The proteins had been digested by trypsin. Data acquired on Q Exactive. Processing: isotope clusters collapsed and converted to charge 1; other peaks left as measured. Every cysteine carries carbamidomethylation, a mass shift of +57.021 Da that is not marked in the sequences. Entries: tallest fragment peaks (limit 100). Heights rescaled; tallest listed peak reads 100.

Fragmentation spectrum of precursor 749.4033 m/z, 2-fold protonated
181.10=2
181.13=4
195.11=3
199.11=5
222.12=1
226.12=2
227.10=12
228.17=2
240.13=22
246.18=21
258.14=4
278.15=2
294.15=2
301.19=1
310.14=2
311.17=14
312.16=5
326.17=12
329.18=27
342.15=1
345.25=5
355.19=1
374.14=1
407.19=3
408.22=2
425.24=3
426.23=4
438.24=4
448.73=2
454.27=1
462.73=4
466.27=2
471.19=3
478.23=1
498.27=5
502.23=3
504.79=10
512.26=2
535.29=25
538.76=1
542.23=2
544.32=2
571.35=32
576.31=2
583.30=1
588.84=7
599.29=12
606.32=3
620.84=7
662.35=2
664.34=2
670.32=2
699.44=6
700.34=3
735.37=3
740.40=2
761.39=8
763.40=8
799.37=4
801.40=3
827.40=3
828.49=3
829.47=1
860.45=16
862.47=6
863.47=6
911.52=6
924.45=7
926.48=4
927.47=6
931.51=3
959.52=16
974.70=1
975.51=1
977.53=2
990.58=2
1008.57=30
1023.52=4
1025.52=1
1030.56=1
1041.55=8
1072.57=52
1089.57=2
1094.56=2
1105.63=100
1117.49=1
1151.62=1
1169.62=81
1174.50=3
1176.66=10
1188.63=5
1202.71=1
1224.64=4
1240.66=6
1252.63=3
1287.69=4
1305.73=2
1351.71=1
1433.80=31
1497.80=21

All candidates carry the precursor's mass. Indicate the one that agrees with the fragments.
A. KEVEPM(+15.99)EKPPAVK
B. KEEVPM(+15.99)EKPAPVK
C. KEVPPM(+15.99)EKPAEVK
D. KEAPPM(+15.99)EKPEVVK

D, peptide KEAPPM(+15.99)EKPEVVK. The b and y ion matches total 7 for A, 7 for B, 8 for C and 17 for D.

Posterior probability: 99%
Annotated peaks: 228.17 is y(2)-H2O+, 240.13 is b(2)-H2O+, 246.18 is y(2)+, 258.14 is b(2)+, 301.19 is a(3)+, 311.17 is b(3)-H2O+, 312.16 is b(3)-NH3+, 326.17 is PEV internal, 329.18 is b(3)+, 342.15 is PPM(+15.99) internal, 345.25 is y(3)+, 374.14 is PM(+15.99)E internal, 408.22 is b(4)-H2O+, 425.24 is PEVV internal, 426.23 is b(4)+, 454.27 is KPEV internal, 471.19 is PPM(+15.99)E internal, 502.23 is PM(+15.99)EK internal, 571.35 is y(5)+, 576.31 is y(10)-H2O++, 588.84 is y(11)-CH4SO++, 599.29 is PPM(+15.99)EK internal, 606.32 is b(6)-CH4SO+, 620.84 is y(11)++, 670.32 is b(6)+, 699.44 is y(6)+, 735.37 is b(7)-CH4SO+, 740.40 is precursor-H2O++, 799.37 is b(7)+, 828.49 is y(7)+, 911.52 is y(8)-CH4SO+, 927.47 is b(8)+, 1008.57 is y(9)-CH4SO+, 1072.57 is y(9)+, 1105.63 is y(10)-CH4SO+, 1151.62 is y(10)-H2O+, 1169.62 is y(10)+, 1176.66 is y(11)-CH4SO+, 1188.63 is b(11)-CH4SO+, 1240.66 is y(11)+, 1252.63 is b(11)+, 1287.69 is b(12)-CH4SO+, 1351.71 is b(12)+, 1497.80 is precursor+